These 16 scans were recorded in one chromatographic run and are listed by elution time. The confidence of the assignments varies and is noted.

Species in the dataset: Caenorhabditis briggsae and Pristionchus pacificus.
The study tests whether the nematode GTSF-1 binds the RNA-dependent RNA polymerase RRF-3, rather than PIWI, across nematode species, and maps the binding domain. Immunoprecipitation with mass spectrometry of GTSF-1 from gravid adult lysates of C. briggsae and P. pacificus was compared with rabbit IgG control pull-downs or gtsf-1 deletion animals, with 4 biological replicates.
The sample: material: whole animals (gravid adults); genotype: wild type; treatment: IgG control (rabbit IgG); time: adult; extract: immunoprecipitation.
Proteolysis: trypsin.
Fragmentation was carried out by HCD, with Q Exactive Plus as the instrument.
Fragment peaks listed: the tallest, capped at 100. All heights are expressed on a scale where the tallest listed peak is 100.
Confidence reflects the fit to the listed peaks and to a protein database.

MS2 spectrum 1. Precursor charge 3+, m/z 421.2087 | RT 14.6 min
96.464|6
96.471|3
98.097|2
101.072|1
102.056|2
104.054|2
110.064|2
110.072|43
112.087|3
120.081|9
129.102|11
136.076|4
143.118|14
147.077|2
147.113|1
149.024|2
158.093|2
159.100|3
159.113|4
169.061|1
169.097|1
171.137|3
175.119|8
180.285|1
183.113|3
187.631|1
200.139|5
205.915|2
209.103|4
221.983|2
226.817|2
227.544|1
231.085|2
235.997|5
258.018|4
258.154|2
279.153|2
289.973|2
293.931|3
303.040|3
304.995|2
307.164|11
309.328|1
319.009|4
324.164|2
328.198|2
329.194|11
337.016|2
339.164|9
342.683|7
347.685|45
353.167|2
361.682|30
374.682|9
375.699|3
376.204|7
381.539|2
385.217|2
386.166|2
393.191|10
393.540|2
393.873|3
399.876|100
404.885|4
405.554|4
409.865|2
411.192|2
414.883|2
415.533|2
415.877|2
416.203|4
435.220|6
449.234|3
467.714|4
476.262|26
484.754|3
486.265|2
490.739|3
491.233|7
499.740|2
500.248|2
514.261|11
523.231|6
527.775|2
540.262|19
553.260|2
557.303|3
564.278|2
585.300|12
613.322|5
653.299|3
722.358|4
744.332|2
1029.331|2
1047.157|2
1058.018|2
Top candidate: GKQAEAHFAM(ox)R - 80%
Fragment ions: 175.119 -> y1, 393.191 -> y3, 540.262 -> y4, 339.164 -> y5(2+), 374.682 -> y6(2+), 385.217 -> b4, 514.261 -> b5, 585.300 -> b6, 722.358 -> b7, 361.682 -> b7(2+), 435.220 -> b8(2+), 158.093 -> y1-NH3, 258.154 -> y2-CH4SO, 329.194 -> y3-CH4SO, 476.262 -> y4-CH4SO, 523.231 -> y4-NH3, 613.322 -> y5-CH4SO, 307.164 -> y5-CH4SO(2+), 342.683 -> y6-CH4SO(2+), 169.097 -> b2-NH3, 353.167 -> b7-NH3(2+), 486.265 -> a5, 557.303 -> a6, 399.876 -> p-CH4SO(3+), 415.533 -> p-NH3(3+), 328.198 -> internal KQA, 101.072 -> Q immonium, 102.056 -> E immonium, 104.054 -> M immonium, 110.072 -> H immonium, 112.087 -> R-NH3 immonium, 120.081 -> F immonium

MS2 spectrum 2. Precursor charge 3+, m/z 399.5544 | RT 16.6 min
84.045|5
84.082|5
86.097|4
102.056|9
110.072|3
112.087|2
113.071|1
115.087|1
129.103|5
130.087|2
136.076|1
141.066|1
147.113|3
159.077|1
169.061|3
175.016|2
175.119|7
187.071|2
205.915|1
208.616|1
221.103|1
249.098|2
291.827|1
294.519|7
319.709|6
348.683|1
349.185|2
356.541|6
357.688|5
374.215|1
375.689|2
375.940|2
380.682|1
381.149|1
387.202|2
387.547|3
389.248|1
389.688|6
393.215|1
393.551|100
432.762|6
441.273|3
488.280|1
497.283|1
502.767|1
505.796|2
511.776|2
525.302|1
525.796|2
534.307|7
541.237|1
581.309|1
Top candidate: EGESRPPLRR - 60%
Fragment ions: 175.119 -> y1, 319.709 -> y5(2+), 441.273 -> y7(2+), 294.519 -> y7(3+), 505.796 -> y8(2+), 534.307 -> y9(2+), 356.541 -> y9(3+), 187.071 -> b2, 511.776 -> b9(2+), 389.248 -> y6-NH3(2+), 432.762 -> y7-NH3(2+), 497.283 -> y8-NH3(2+), 525.302 -> y9-H2O(2+), 525.796 -> y9-NH3(2+), 169.061 -> b2-H2O, 541.237 -> b5-H2O, 502.767 -> b9-H2O(2+), 102.056 -> a1, 159.077 -> a2, 393.551 -> p-H2O(3+), 84.045 -> E-H2O immonium, 86.097 -> L/I immonium, 112.087 -> R-NH3 immonium

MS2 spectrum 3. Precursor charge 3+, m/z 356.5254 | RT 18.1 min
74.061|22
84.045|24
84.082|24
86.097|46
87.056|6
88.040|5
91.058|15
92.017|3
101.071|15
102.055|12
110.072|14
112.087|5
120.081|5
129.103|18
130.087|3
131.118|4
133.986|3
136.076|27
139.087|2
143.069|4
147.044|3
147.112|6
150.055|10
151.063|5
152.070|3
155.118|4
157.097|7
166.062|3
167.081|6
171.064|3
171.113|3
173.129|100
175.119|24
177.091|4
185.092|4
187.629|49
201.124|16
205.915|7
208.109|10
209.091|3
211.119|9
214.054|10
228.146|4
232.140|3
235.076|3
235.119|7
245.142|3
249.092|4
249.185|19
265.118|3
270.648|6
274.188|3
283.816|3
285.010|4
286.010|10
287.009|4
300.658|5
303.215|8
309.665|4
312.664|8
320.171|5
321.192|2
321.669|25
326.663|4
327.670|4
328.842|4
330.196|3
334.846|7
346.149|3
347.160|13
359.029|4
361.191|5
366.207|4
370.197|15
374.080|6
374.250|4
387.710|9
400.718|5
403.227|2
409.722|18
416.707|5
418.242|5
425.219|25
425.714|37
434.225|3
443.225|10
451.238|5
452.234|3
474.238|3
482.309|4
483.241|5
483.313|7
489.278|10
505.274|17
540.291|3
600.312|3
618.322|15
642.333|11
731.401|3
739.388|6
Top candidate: SLQPHSGSVR - 95%
Calculated mass: 1066.5520 Da
Matched intensity: 42%
Cleavages seen: 7 of 9
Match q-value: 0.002
Fragment ions: 175.119 -> y1, 274.188 -> y2, 418.242 -> y4, 505.274 -> y5, 642.333 -> y6, 321.669 -> y6(2+), 739.388 -> y7, 370.197 -> y7(2+), 434.225 -> y8(2+), 201.124 -> b2, 312.664 -> y6-H2O(2+), 361.191 -> y7-H2O(2+), 425.219 -> y8-H2O(2+), 425.714 -> y8-NH3(2+), 173.129 -> a2, 84.045 -> Q-NH3 immonium, 86.097 -> L/I immonium, 101.071 -> Q immonium, 110.072 -> H immonium, 112.087 -> R-NH3 immonium

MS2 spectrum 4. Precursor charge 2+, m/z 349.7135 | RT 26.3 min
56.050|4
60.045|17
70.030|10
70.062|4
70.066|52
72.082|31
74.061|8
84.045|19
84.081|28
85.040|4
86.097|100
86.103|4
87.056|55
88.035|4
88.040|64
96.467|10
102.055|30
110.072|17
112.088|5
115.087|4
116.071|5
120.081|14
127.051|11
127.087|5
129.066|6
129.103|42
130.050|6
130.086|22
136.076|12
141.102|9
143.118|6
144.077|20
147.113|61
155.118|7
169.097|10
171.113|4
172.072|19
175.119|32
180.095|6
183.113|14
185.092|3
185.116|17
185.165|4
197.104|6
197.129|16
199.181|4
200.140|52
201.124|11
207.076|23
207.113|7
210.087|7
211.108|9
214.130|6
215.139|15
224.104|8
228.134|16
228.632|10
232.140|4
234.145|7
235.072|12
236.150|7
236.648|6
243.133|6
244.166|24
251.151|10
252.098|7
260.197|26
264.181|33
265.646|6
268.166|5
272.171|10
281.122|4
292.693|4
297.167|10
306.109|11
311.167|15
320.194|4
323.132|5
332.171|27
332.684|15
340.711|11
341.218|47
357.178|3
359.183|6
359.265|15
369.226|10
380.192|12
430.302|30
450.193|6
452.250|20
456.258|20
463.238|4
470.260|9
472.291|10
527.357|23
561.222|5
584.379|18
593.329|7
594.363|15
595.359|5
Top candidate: NGPAVLK - 90%
Calculated mass: 697.4123 Da
Matched intensity: 40%
Cleavages seen: 6 of 6
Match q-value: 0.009
Fragment ions: 147.113 -> y1, 260.197 -> y2, 359.265 -> y3, 430.302 -> y4, 527.357 -> y5, 264.181 -> y5(2+), 584.379 -> y6, 292.693 -> y6(2+), 172.072 -> b2, 129.103 -> y1-H2O, 130.086 -> y1-NH3, 252.098 -> b3-NH3, 323.132 -> b4-NH3, 87.056 -> a1, 144.077 -> a2, 340.711 -> p-H2O(2+), 268.166 -> internal PAV, 70.066 -> P immonium, 72.082 -> V immonium, 84.081 -> K-NH3 immonium, 86.097 -> L/I immonium

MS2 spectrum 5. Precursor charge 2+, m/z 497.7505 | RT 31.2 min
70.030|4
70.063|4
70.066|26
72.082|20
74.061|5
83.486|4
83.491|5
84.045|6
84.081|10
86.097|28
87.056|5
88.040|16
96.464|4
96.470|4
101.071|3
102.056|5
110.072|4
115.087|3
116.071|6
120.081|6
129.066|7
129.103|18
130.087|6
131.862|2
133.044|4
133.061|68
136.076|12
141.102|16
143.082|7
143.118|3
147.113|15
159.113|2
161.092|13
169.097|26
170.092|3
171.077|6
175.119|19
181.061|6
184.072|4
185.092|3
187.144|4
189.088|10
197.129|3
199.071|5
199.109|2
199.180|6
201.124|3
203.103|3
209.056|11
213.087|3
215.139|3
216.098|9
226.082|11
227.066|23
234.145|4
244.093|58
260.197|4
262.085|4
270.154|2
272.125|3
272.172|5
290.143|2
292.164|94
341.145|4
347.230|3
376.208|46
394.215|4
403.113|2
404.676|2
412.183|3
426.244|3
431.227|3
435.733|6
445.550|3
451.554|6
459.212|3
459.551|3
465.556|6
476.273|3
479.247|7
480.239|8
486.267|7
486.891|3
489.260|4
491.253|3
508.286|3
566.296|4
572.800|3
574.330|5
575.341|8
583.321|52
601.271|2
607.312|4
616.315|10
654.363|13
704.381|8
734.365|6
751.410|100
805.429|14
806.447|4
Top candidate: DQPAPPVDR - 85%
Calculated mass: 993.4880 Da
Matched intensity: 54%
Cleavages seen: 6 of 8
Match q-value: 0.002
Fragment ions: 175.119 -> y1, 290.143 -> y2, 486.267 -> y4, 583.321 -> y5, 292.164 -> y5(2+), 654.363 -> y6, 751.410 -> y7, 376.208 -> y7(2+), 244.093 -> b2, 341.145 -> b3, 412.183 -> b4, 566.296 -> y5-NH3, 226.082 -> b2-H2O, 227.066 -> b2-NH3, 88.040 -> a1, 216.098 -> a2, 141.102 -> internal PA-CO, 169.097 -> internal PA, 197.129 -> internal PV, 70.066 -> P immonium, 72.082 -> V immonium, 84.045 -> Q-NH3 immonium, 101.071 -> Q immonium

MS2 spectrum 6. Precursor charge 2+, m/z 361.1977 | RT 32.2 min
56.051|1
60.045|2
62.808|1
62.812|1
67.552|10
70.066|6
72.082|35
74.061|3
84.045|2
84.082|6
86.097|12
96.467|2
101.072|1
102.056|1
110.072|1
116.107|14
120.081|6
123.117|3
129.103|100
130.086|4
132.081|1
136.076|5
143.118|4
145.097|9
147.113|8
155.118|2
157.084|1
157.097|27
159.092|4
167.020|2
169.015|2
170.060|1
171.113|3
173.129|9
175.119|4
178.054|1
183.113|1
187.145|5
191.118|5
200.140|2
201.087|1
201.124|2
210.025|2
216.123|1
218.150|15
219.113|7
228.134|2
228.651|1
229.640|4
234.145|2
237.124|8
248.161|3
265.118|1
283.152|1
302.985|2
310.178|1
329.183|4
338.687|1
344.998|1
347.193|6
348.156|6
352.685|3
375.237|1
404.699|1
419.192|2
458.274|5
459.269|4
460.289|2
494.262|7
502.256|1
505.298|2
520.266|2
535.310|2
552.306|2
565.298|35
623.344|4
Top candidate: GVAFEAK - 80%
Fragment ions: 147.113 -> y1, 218.150 -> y2, 347.193 -> y3, 494.262 -> y4, 565.298 -> y5, 283.152 -> y5(2+), 157.097 -> b2, 228.134 -> b3, 130.086 -> y1-NH3, 201.124 -> y2-NH3, 329.183 -> y3-H2O, 129.103 -> a2, 200.140 -> a3, 352.685 -> p-NH3(2+), 143.118 -> internal VA-CO, 171.113 -> internal VA, 191.118 -> internal AF-CO, 201.087 -> internal EA, 219.113 -> internal AF, 348.156 -> internal AFE, 419.192 -> internal AFEA, 72.082 -> V immonium, 84.045 -> E-H2O immonium, 84.082 -> K-NH3 immonium, 102.056 -> E immonium, 120.081 -> F immonium

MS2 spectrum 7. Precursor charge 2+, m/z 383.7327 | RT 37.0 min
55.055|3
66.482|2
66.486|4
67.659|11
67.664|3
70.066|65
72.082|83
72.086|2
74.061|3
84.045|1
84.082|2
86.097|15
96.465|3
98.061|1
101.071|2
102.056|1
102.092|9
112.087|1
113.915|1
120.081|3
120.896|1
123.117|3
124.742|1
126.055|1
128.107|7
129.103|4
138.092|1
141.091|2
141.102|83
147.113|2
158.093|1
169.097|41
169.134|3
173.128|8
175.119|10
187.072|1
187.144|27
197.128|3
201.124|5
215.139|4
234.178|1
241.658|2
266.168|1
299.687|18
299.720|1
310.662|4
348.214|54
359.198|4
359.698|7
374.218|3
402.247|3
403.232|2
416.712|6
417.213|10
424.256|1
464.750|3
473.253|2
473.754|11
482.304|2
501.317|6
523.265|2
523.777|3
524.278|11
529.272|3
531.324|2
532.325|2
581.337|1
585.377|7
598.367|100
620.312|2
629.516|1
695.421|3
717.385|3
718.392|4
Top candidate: APPVNLR - 60%
Fragment ions: 175.119 -> y1, 402.247 -> y3, 501.317 -> y4, 598.367 -> y5, 299.687 -> y5(2+), 695.421 -> y6, 348.214 -> y6(2+), 169.097 -> b2, 158.093 -> y1-NH3, 581.337 -> y5-NH3, 141.102 -> a2, 169.134 -> internal PV-CO, 197.128 -> internal PV, 424.256 -> internal PVNL, 70.066 -> P immonium, 72.082 -> V immonium, 86.097 -> L/I immonium, 112.087 -> R-NH3 immonium

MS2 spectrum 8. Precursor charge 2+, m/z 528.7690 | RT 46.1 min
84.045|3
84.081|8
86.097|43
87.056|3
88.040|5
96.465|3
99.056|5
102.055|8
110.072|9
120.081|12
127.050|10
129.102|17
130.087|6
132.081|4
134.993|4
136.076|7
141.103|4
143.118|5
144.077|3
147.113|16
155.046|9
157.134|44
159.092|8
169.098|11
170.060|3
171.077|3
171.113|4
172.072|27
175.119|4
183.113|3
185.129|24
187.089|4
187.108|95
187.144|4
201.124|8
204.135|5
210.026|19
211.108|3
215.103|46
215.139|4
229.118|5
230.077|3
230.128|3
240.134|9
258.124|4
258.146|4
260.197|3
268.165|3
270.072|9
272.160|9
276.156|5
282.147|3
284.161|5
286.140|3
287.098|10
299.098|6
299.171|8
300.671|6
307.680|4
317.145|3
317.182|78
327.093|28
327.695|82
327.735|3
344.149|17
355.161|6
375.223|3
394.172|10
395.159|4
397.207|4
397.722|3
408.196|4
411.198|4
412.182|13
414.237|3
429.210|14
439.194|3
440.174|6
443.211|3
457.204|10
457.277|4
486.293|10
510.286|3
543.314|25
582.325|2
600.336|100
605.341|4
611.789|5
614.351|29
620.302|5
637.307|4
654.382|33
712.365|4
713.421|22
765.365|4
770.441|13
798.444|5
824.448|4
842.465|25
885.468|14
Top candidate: no peptide assigned
Part of the spectrum fits: DVEVAPAVEK (2+), giving 147.113 -> y1, 215.103 -> b2, 276.156 -> y2, 375.223 -> y3, 443.211 -> b4, 543.314 -> y5, 614.351 -> y6, 713.421 -> y7, 842.465 -> y8

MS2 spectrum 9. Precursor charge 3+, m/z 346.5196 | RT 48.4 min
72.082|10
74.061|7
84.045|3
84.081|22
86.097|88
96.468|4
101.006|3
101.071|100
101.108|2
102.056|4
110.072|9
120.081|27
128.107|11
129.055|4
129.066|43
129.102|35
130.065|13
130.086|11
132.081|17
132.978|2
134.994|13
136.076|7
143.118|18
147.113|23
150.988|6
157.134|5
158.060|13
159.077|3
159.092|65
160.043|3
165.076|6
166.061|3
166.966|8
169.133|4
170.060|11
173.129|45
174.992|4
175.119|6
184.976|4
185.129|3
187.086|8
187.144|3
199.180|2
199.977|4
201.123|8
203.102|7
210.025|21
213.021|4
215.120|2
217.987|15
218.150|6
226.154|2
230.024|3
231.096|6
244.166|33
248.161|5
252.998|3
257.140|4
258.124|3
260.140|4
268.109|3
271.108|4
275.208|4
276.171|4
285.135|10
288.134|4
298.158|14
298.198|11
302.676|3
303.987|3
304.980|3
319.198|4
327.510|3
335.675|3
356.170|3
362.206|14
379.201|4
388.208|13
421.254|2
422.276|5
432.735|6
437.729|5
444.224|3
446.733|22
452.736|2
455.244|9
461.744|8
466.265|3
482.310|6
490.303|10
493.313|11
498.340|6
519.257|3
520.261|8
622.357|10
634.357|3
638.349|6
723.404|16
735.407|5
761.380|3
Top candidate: GAWTEAFKK - 98%
Calculated mass: 1036.5342 Da
Matched intensity: 41%
Cleavages seen: 8 of 8
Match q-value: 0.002
Fragment ions: 147.113 -> y1, 74.061 -> y1(2+), 275.208 -> y2, 422.276 -> y3, 493.313 -> y4, 622.357 -> y5, 723.404 -> y6, 362.206 -> y6(2+), 455.244 -> y7(2+), 327.510 -> y8(3+), 129.066 -> b2, 129.102 -> y1-H2O, 130.086 -> y1-NH3, 302.676 -> y5-H2O(2+), 446.733 -> y7-NH3(2+), 101.071 -> a2, 84.045 -> E-H2O immonium, 84.081 -> K-NH3 immonium, 101.108 -> K immonium, 102.056 -> E immonium, 120.081 -> F immonium, 159.092 -> W immonium

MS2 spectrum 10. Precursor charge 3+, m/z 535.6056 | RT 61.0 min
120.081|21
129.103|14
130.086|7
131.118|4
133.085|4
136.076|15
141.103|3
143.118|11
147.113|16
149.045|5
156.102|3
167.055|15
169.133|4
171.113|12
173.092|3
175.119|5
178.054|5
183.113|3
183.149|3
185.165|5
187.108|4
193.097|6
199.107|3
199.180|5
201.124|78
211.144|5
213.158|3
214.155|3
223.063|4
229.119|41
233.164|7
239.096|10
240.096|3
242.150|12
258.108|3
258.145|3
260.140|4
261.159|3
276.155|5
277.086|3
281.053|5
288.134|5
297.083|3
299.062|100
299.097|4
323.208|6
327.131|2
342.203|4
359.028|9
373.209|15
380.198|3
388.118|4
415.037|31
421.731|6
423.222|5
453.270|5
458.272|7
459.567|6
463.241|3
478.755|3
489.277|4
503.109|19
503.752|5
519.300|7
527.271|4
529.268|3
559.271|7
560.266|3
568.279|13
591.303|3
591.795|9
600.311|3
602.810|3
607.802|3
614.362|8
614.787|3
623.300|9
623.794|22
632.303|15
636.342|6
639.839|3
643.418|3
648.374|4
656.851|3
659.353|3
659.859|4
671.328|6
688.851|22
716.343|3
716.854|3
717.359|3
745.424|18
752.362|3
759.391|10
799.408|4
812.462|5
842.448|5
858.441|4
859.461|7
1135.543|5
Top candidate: DLLQEM(ox)NPPKFEK - 99%
Calculated mass: 1603.7916 Da
Matched intensity: 46%
Cleavages seen: 10 of 12
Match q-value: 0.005
Fragment ions: 147.113 -> y1, 276.155 -> y2, 423.222 -> y3, 648.374 -> y5, 745.424 -> y6, 373.209 -> y6(2+), 859.461 -> y7, 503.752 -> y8(2+), 1135.543 -> y9, 568.279 -> y9(2+), 632.303 -> y10(2+), 688.851 -> y11(2+), 459.567 -> y11(3+), 229.119 -> b2, 342.203 -> b3, 591.795 -> b10(2+), 129.103 -> y1-H2O, 130.086 -> y1-NH3, 258.145 -> y2-H2O, 842.448 -> y7-NH3, 421.731 -> y7-NH3(2+), 559.271 -> y9-H2O(2+), 623.300 -> y10-H2O(2+), 623.794 -> y10-NH3(2+), 656.851 -> y11-CH4SO(2+), 201.124 -> a2, 214.155 -> internal LQ-CO, 240.096 -> internal QE-H2O, 242.150 -> internal LQ, 258.108 -> internal QE, 277.086 -> internal EM(ox), 323.208 -> internal PPK, 120.081 -> F immonium

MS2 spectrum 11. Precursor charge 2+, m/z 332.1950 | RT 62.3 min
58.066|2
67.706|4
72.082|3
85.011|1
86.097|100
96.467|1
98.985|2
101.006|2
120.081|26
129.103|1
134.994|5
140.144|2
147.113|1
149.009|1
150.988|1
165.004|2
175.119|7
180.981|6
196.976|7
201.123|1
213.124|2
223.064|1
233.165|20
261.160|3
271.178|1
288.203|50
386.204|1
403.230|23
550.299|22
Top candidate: LFGGAAK - 45%
Fragment ions: 147.113 -> y1, 403.230 -> y5, 550.299 -> y6, 261.160 -> b2, 129.103 -> y1-H2O, 201.123 -> y2-NH3, 271.178 -> y3-H2O, 386.204 -> y5-NH3, 233.165 -> a2, 86.097 -> L/I immonium, 120.081 -> F immonium

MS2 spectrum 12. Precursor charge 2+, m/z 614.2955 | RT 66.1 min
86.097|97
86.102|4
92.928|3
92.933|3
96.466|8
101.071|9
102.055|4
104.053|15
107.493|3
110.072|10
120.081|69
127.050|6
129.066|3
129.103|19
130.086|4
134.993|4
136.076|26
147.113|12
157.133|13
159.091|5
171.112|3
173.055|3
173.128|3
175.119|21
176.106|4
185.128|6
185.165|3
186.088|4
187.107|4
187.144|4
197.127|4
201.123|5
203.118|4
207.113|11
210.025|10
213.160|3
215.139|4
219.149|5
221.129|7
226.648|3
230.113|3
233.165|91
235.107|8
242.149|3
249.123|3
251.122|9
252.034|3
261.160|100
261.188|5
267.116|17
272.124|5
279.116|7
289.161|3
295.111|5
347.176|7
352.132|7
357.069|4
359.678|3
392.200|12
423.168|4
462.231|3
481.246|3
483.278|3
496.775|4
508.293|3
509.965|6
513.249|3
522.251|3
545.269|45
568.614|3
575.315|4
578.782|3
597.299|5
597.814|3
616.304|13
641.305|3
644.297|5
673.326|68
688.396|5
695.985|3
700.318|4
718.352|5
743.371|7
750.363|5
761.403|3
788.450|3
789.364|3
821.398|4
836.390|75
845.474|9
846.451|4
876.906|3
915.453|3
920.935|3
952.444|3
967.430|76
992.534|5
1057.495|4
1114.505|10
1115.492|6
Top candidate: IFMYGAPTGDR - 95%
Calculated mass: 1226.5754 Da
Matched intensity: 68%
Cleavages seen: 7 of 10
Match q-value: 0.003
Fragment ions: 175.119 -> y1, 545.269 -> y5, 616.304 -> y6, 673.326 -> y7, 836.390 -> y8, 967.430 -> y9, 1114.505 -> y10, 261.160 -> b2, 392.200 -> b3, 233.165 -> a2, 101.071 -> internal GA-CO, 129.066 -> internal GA, 173.055 -> internal GD, 251.122 -> internal FM-CO, 267.116 -> internal MY-CO, 279.116 -> internal FM, 295.111 -> internal MY, 352.132 -> internal MYG, 423.168 -> internal MYGA, 86.097 -> L/I immonium, 104.053 -> M immonium, 120.081 -> F immonium, 136.076 -> Y immonium

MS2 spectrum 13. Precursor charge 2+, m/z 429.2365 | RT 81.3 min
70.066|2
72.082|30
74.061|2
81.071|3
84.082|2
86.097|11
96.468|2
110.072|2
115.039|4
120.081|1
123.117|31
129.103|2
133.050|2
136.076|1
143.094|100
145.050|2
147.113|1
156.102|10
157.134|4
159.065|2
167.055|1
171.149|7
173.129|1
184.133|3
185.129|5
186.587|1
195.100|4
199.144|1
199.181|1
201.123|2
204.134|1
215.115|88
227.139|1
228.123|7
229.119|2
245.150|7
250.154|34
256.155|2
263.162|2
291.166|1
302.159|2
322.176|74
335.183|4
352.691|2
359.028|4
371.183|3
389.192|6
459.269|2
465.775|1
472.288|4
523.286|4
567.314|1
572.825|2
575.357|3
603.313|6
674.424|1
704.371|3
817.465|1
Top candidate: unidentified

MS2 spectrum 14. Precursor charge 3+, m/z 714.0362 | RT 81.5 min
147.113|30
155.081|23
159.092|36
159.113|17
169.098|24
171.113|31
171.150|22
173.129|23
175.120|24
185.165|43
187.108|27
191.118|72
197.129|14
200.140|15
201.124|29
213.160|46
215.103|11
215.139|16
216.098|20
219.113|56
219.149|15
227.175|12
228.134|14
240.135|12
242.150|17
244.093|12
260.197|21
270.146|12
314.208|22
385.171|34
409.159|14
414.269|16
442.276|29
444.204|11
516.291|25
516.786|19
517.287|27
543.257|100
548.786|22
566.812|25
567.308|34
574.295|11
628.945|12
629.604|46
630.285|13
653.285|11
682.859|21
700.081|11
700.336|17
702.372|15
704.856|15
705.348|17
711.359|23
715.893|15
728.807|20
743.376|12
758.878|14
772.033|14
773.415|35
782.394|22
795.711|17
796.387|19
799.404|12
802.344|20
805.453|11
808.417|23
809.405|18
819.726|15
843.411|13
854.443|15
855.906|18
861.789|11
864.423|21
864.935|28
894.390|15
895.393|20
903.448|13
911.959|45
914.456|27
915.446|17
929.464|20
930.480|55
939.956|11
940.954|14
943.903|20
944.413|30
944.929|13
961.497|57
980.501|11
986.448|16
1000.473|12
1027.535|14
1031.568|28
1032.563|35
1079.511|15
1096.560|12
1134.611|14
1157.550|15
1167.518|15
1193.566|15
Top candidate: AFVDTELHSLIATGQLHC(cam)K - 95%
Calculated mass: 2139.0783 Da
Matched intensity: 17%
Cleavages seen: 10 of 18
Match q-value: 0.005
Fragment ions: 147.113 -> y1, 444.204 -> y3, 843.411 -> y7, 914.456 -> y8, 1027.535 -> y9, 682.859 -> y12(2+), 854.443 -> y15(2+), 911.959 -> y16(2+), 961.497 -> y17(2+), 219.113 -> b2, 1000.473 -> b9, 903.448 -> y16-NH3(2+), 191.118 -> a2

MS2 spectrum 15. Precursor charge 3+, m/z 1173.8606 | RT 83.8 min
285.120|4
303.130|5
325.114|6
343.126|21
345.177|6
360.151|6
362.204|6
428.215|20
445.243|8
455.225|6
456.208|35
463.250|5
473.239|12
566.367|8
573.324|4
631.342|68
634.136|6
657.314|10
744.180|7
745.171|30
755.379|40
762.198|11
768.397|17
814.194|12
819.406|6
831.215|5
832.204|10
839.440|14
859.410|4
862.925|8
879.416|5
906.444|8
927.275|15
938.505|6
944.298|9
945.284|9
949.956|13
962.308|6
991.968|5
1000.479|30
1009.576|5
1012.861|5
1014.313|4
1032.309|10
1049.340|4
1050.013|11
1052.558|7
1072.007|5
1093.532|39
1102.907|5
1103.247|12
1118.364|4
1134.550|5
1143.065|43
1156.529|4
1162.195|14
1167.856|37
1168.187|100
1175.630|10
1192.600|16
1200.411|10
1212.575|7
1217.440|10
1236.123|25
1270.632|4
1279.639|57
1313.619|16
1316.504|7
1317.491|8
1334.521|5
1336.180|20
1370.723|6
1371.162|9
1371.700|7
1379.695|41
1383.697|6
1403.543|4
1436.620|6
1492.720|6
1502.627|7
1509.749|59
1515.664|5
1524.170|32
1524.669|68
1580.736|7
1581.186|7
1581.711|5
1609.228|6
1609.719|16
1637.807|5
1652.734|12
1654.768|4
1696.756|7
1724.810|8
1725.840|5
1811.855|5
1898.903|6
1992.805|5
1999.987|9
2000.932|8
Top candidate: unknown

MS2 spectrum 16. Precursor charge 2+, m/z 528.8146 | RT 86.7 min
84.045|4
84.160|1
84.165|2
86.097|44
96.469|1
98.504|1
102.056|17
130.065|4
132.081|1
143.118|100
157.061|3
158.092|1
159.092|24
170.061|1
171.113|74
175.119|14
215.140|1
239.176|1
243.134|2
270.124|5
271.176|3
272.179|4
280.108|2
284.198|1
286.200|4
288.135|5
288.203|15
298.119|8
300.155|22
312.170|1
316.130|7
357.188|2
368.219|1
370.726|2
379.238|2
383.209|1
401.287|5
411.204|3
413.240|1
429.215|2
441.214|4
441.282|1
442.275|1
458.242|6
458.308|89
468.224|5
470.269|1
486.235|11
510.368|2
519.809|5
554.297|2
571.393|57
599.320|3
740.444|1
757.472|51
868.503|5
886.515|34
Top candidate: not identified